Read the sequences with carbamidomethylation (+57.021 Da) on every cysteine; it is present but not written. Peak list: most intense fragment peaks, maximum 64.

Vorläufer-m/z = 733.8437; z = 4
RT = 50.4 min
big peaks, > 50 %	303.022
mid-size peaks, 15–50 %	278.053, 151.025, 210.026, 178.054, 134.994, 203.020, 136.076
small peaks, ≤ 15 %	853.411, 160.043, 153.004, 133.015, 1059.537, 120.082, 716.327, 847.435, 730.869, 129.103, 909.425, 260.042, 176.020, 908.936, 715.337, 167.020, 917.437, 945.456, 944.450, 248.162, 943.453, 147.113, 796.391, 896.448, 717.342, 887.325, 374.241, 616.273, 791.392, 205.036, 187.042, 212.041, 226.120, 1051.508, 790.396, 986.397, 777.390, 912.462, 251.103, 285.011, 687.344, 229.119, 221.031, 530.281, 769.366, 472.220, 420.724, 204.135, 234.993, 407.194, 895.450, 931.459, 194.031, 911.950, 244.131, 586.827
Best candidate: EGYCFTEVLQNMCQIGSSNRNPVTK
Conf.: strong
Chemical formula: C122H194N36O42S3
Calculated mass: 2931.3313 Da
Bonds covered: 10 of 24
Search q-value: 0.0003
Taxon: Homo sapiens
Neutral mass: 2931.346 Da
Labelled peaks:
- imm(F), 120.082
- y1-H2O, 129.103
- imm(Y), 136.076
- y1, 147.113
- y2, 248.162
- y10++, 530.281
- y11++, 586.827
- y13++, 730.869
- y14++, 796.391
- y15++, 853.411
- b7, 887.325
- y16-NH3++, 908.936
- y16++, 917.437
- b8, 986.397

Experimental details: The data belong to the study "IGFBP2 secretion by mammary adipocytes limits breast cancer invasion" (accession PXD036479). The sample analysed here came from Homo sapiens. Experimental condition: material: conditioned medium; extract: GFP-trap immunoprecipitation after DTBP cross-linking. For digestion, trypsin was used. Setup: Q Exactive HF, HCD.